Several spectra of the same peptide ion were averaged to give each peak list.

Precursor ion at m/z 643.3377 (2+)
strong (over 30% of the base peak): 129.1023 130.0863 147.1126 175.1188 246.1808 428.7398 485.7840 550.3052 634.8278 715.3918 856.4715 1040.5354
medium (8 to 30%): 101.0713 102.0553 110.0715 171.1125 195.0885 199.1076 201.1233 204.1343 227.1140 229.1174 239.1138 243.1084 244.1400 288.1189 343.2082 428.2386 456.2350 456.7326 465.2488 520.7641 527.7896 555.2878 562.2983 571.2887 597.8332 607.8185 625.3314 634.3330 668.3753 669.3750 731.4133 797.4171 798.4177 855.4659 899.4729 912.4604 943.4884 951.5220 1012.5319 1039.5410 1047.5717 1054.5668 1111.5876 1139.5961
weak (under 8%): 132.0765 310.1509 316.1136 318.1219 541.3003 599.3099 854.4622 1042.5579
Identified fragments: 175.12 (y_1 +R), 715.39 (y_6), 485.78 (y_8^2+ +VR), 550.31 (y_9^2+ +E), 607.82 (y_10^2+ +N(deam)), 316.11 (b_3 +AN(deam)E), 571.29 (b_5 +VR), 951.52 (b_9), 318.12 (y_2-NH3), 854.46 (y_7-NH3), 541.30 (y_9-H2O^2+), 599.31 (y_10-NH3^2+), 288.12 (a_3), 634.33 (precursor-H2O^2+), 634.83 (precursor-NH3^2+), 102.06 (E immonium)
Candidate: AN(deam)EVRPVLAC(cam)R
ID confidence: 99%
Modifications: deamidation on N2 and carbamidomethylation on C10
Chemical formula: C53H92N18O17S
Calculated mass: 1284.6609 Da
Intensity explained: 31%
Protein match: Exoribonuclease 2 (rnb, P30850)
Organism: Escherichia coli
Stretches of unproven order: V4-R5, P6-A9

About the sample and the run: Sample species: Escherichia coli. Fragmentation | HCD.